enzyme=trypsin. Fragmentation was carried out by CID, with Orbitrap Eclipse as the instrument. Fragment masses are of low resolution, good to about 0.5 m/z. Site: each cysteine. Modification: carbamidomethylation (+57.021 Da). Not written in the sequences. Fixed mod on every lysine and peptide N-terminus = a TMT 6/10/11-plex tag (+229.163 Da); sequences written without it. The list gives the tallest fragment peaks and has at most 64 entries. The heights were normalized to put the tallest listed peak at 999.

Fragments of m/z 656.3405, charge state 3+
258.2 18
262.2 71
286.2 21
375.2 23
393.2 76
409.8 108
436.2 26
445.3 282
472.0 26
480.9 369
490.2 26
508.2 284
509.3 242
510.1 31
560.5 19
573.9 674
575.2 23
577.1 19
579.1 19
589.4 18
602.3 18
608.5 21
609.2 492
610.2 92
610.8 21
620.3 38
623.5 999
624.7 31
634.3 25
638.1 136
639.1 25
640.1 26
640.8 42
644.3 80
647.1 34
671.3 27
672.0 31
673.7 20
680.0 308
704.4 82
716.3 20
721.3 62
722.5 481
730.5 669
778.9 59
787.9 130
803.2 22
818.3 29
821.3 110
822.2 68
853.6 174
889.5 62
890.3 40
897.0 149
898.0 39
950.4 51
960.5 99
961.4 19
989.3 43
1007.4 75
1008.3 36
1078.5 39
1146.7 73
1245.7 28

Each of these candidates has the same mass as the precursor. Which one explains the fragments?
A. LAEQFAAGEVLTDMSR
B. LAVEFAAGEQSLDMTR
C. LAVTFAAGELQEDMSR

Option A: LAEQFAAGEVLTDMSR.

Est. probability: 0.99
Peak annotations: 262.2 = y2 +SR, 393.2 = y3 +M, 508.2 = y4 +D, 609.2 = y5 +T, 722.5 = y6 +L, 821.3 = y7 +V, 950.4 = y8 +E, 1007.4 = y9 +G, 1078.5 = y10 +A, 575.2 = y11^2 +A, 818.3 = b5, 409.8 = b5^2, 889.5 = b6 +A, 445.3 = b6^2, 960.5 = b7 +A, 480.9 = b7^2, 1146.7 = b9 +GE, 573.9 = b9^2, 1245.7 = b10 +V, 623.5 = b10^2, 680.0 = b11^2 +L, 730.5 = b12^2 +T, 787.9 = b13^2 +D, 853.6 = b14^2 +M, 897.0 = b15^2 +S, 375.2 = y3-H2O, 490.2 = y4-H2O, 778.9 = b13-H2O^2, 610.2 = y5+i, 822.2 = y7+i, 961.4 = b7+i, 1008.3 = y9+i